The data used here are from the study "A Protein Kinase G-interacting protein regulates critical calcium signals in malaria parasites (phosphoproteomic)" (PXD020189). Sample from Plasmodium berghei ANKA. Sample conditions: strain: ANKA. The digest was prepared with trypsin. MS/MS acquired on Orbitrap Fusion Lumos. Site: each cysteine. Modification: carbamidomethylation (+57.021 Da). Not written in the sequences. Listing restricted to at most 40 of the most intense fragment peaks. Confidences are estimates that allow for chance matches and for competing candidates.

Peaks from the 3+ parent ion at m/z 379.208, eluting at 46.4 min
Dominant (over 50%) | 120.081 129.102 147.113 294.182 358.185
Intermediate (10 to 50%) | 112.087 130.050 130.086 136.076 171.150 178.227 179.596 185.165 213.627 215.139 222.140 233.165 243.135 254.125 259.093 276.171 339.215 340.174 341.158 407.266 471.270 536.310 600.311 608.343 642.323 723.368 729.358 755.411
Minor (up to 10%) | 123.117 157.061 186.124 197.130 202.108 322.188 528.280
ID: SNRIEEIFK, 99%
Modifications: none
Monoisotopic mass: 1134.6033 Da
Share of listed intensity explained: 68%
Bonds covered: 6 of 8
Taxon: Plasmodium berghei
Residues whose order the peaks leave open: S1-R3
Matched peaks: immonium R-NH3 at 112.087; immonium F at 120.081; y1-H2O at 129.102; y1-NH3 at 130.086; y1 at 147.113; b3++ at 179.596; IE-CO internal at 215.139; IE internal at 243.135; EE internal at 259.093; y2-H2O at 276.171; y2 at 294.182; b3-H2O at 340.174; b3-NH3 at 341.158; b3 at 358.185; y3 at 407.266; b4 at 471.270; RIEE internal at 528.280; y4 at 536.310; b5 at 600.311; b6 at 729.358